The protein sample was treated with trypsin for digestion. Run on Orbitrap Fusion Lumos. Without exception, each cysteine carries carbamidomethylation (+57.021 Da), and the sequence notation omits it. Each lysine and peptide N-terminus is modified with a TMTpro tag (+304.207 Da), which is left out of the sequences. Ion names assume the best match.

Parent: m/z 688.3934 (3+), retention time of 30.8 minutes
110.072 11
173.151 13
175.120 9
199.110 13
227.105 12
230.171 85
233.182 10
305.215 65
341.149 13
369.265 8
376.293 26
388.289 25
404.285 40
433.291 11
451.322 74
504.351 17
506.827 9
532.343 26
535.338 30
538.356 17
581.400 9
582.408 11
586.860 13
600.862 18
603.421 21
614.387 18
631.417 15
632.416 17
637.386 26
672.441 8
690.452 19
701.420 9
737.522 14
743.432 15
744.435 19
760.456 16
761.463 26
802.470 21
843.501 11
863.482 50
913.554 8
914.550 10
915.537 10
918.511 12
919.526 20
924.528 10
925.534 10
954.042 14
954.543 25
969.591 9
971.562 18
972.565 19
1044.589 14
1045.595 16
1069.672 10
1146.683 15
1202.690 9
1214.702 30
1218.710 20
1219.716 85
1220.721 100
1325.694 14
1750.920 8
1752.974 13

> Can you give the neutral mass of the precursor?
Neutral mass: 2062.158 Da; formula: (m/z − 1.00728) × 3.

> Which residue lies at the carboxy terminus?
K, that is, lysine.

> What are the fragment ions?
* 451.322 = y1
* 637.386 = y3
* 863.482 = y5
* 737.522 = b1
* 369.265 = b1²⁺
* 433.291 = b2²⁺
* 506.827 = b3²⁺
* 1069.672 = b4
* 535.338 = b4²⁺
* 600.862 = b5²⁺
* 305.215 = whole tag

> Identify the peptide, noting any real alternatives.
  KQFGMPEGEK (confidence 90%)

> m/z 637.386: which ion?
m/z 637.386, ion y3, the last 3 residues (GEK), charge 1+.

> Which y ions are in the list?
y1, y3 and y5.